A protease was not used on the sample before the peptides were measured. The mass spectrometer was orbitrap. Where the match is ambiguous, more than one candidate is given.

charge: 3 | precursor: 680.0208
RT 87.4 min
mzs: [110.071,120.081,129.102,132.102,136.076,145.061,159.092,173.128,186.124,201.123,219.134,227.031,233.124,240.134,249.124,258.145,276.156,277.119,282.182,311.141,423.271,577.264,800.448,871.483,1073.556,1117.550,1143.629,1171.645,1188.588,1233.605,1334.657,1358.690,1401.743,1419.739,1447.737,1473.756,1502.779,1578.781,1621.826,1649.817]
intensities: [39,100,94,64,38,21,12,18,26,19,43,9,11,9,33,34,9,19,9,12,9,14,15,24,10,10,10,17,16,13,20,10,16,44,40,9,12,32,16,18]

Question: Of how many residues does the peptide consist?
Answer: A total of 19 residues.

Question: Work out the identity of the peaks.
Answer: y(1) at 132.102; y(2) at 219.134; y(3) at 276.156; b(2) at 277.119; b(5) at 577.264; b(11) at 1233.605; b(12) at 1334.657; b(13) at 1447.737; b(14) at 1578.781; b(15) at 1649.817; y(2)-18 at 201.123; y(3)-18 at 258.145; y(11)-17 at 1171.645; a(2) at 249.124; a(13) at 1419.739; a(15) at 1621.826; internal GS at 145.061; internal GK at 186.124; imm(F) at 120.081

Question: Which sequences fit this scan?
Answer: FEGKDMAAVQRTLMALGSL
P(correct): 99%

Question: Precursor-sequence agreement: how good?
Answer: That is an error of +0.9 ppm, since the calculated m/z is 680.0202.

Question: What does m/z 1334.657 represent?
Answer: The ion observed at m/z 1334.657 is b(12). It represents the first 12 residues (FEGKDMAAVQRT), charge 1+.

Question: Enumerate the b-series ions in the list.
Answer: b2, b5, b11, b12, b13, b14 and b15.

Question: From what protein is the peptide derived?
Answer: Transgelin (TAGLN, Q01995), residues 118 to 136.